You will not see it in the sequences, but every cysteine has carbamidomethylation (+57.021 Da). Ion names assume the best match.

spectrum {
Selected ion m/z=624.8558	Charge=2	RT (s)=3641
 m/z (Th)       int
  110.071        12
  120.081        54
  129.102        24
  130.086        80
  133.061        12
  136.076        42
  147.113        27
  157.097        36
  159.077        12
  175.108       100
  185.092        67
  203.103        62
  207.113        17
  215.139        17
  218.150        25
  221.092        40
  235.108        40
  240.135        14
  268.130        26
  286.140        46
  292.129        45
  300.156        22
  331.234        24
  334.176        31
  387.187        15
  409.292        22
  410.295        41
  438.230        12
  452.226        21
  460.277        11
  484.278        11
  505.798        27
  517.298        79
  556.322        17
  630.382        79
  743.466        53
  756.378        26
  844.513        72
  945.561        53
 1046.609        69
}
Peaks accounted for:
y1 +K	147.11
y2 +A	218.15
y3 +L	331.23
y4 +E	460.28
y5 +G	517.30
y6 +I	630.38
y7 +L	743.47
y8 +T	844.51
y9 +T	945.56
y10 +T	1046.61
b2 +TT	203.10
y1-H2O	129.10
y1-NH3	130.09
b2-H2O	185.09
b3-H2O	286.14
b4-H2O	387.19
a2	175.11
int TL	215.14
int IGE	300.16
ID: TTTTTLIGELAK
Estimated confidence: 99%
Modifications: none
Chemical formula: C54H97N13O20
Theoretical neutral mass: 1247.6973 Da
Mass error: -0.2 ppm
Bonds covered: 10 of 11
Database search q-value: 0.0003
Measured neutral mass: 1247.697 Da

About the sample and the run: Proteins were cut into peptides with trypsin. The instrument was Orbitrap Exploris 480, and the fragmentation method was HCD.